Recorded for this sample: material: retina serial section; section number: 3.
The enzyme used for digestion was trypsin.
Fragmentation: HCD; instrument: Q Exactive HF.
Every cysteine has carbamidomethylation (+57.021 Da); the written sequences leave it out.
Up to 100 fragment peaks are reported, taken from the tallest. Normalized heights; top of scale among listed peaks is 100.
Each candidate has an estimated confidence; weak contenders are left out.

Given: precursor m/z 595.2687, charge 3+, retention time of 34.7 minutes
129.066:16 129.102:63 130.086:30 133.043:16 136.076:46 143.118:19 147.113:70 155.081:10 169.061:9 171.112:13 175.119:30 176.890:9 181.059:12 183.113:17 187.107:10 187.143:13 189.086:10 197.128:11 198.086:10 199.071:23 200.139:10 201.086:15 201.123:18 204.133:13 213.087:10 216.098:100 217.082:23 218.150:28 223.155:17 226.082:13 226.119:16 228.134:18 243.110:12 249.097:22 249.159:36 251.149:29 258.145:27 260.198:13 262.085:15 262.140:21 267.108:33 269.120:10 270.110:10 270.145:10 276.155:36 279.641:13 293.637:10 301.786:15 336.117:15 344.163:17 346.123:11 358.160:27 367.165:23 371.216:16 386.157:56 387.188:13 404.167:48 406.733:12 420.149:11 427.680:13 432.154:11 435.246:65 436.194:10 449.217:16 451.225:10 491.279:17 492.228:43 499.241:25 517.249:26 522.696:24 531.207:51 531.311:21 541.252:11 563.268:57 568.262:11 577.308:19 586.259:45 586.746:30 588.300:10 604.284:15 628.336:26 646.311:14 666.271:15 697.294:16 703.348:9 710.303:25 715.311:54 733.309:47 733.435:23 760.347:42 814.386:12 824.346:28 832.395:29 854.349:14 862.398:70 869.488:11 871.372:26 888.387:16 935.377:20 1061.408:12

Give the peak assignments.
147.113 -> y1; 276.155 -> y2; 492.228 -> y4; 563.268 -> y5; 710.303 -> y6; 824.346 -> y7; 267.108 -> b2; 404.167 -> b3; 517.249 -> b4; 604.284 -> b5; 367.165 -> b6²⁺; 832.395 -> b7; 129.102 -> y1-H2O; 130.086 -> y1-NH3; 258.145 -> y2-H2O; 387.188 -> y3-H2O; 760.347 -> y7-CH4SO; 935.377 -> y8-NH3; 249.097 -> b2-H2O; 386.157 -> b3-H2O; 499.241 -> b4-H2O; 293.637 -> b5-H2O²⁺; 715.311 -> b6-H2O; 358.160 -> b6-H2O²⁺; 814.386 -> b7-H2O; 346.123 -> int(SEE)

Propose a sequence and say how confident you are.
EHHLSEVQNM[Oxidation]ASEEK
Confidence: 99%

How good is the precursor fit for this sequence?
The calculated m/z equals 595.2687; accordingly, the error equals 0.0 ppm.